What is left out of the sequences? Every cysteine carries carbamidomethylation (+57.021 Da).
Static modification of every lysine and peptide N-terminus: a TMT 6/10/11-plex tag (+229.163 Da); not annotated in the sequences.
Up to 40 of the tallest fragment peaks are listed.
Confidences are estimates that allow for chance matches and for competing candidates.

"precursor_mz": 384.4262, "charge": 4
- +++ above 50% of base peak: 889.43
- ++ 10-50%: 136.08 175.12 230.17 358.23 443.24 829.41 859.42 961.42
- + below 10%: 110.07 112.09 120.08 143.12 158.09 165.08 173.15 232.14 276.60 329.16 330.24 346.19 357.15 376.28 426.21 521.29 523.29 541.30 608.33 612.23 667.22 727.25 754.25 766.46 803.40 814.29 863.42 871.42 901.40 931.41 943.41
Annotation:
ion	m/z
y1 +R	175.12
y2 +G	232.14
y3 +N	346.19
y4 +P	443.24
y6 +D[+37.9469]M	727.25
y7 +S	814.29
b1 +Q	358.23
b2 +Y	521.29
b3 +S	608.33
b6 +LSD[+37.9469]	961.42
y1-NH3	158.09
y3-NH3	329.16
y4-NH3	426.21
b6-H2O	943.41
a1	330.24
immonium R-NH3	112.09
immonium Y	136.08
intact tag	230.17
ID: QYSLSDMPNGR, carrying a calcium ion in place of two protons (+37.947 Da) at an undetermined site
Certainty: 90%
Could also be: none
From protein: Flavohemoprotein (hmp, P39662) | Protein positions: 207-217

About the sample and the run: The analysed material came from Cupriavidus necator H16. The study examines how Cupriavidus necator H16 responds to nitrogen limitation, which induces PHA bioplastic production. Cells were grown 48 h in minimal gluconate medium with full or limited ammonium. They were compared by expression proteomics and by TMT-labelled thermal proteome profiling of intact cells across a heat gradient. Experimental condition: strain: H16; material: cells. The proteins underwent trypsin digestion. Acquisition was done on Q Exactive. The software merged each recognised isotope cluster into one peak at charge 1.